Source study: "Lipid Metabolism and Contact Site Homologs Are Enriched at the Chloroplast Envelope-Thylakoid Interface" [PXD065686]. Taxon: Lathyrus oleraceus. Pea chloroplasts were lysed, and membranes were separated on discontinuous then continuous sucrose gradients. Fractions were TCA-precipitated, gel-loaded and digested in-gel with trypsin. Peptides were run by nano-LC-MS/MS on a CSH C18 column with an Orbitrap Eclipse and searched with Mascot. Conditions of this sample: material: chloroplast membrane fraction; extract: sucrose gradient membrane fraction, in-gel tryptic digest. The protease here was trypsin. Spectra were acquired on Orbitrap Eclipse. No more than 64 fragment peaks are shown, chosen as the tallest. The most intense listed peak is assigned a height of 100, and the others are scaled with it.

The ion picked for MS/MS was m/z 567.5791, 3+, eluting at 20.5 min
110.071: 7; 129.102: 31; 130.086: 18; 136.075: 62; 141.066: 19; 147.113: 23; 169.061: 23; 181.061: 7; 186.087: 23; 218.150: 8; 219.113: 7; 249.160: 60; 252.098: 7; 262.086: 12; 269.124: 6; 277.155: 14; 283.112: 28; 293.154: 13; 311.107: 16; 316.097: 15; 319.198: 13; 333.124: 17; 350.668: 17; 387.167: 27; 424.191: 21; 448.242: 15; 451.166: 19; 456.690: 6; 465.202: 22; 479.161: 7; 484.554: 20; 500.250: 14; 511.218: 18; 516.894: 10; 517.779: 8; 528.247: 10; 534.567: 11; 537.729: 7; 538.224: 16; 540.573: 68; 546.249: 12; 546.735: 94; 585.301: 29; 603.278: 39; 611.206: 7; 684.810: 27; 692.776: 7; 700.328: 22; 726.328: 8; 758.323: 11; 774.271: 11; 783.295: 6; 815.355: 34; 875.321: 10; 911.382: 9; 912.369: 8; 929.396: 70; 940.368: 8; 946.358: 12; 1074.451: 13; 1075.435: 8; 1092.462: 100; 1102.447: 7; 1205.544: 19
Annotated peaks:
| m/z | ion |
|---|---|
| 110.071 | imm H |
| 129.102 | y1-18 |
| 130.086 | y1-17 |
| 136.075 | imm Y |
| 147.113 | y1 |
| 169.061 | b2-17 |
| 186.087 | b2 |
| 218.150 | y2 |
| 249.160 | internal YI-28 |
| 262.086 | internal NM(ox) |
| 269.124 | b3-64 |
| 277.155 | internal YI |
| 283.112 | internal M(ox)Y-28 |
| 293.154 | y5^2+ |
| 311.107 | internal M(ox)Y |
| 316.097 | b3-17 |
| 319.198 | y3 |
| 333.124 | b3 |
| 350.668 | y6^2+ |
| 424.191 | internal M(ox)YI |
| 448.242 | y4 |
| 456.690 | y8-17^2+ |
| 465.202 | y8^2+ |
| 479.161 | b4-17 |
| 537.729 | y9-18^2+ |
| 538.224 | y9-17^2+ |
| 546.249 | p-64^3+ |
| 546.735 | y9^2+ |
| 585.301 | y5 |
| 603.278 | y10^2+ |
| 684.810 | y11^2+ |
| 700.328 | y6 |
| 726.328 | y12-64^2+ |
| 758.323 | y12^2+ |
| 815.355 | y7 |
| 911.382 | y8-18 |
| 912.369 | y8-17 |
| 929.396 | y8 |
| 1074.451 | y9-18 |
| 1075.435 | y9-17 |
| 1092.462 | y9 |
| 1205.544 | y10 |
Possible sequences:
* ANM(ox)YIYNDDHETAK (prob. 0.99)
Mods: oxidation on M3
Formula: C72H105N19O27S
Monoisotopic mass: 1699.7148 Da
Error: +0.4 ppm
Bond coverage: 12 of 13
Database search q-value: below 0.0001
Source protein: Chloroplast lumen common family protein (KIW84_031785, A0A9D5B0S9)
Taxon: Pisum sativum
Measured neutral mass: 1699.715 Da
Order not shown by the fragments: A1-N2